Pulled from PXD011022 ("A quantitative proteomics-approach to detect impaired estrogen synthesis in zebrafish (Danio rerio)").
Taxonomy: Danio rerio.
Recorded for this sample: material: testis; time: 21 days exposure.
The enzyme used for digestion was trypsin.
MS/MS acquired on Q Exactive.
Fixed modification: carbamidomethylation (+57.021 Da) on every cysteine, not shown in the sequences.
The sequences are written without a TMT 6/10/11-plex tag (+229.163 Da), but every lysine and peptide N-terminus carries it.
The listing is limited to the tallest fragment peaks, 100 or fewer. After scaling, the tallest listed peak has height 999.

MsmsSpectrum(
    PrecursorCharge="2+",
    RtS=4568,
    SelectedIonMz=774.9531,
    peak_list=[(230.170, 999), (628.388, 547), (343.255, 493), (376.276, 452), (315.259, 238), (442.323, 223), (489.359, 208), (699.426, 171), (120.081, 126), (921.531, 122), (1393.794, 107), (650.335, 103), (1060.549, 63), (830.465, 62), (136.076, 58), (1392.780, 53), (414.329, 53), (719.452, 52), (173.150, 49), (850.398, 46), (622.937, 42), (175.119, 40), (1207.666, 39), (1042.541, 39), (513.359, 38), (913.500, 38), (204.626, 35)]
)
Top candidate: LVADAMTELK, 0.99
Elemental formula: C63[13C]8H123N13[15N]2O20S
Calculated mass: 1547.8999 Da
Bond coverage: 8 of 9
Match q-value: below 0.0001
Source protein: Malate dehydrogenase (mdh2, Q7T334)
Location: 314-323
Organism: Danio rerio
Residues the ladder does not order: T7-E8
Annotated peaks: tag ion = 230.17 | a1 = 315.26 | b1 = 343.26 | y1 = 376.28 | a2 = 414.33 | b2 = 442.32 | y2 = 489.36 | b3 = 513.36 | b4 = 628.39 | b5 = 699.43 | y4 = 719.45 | b6 = 830.47 | b7-H2O = 913.50 | y6 = 921.53 | b8-H2O = 1042.54 | b8 = 1060.55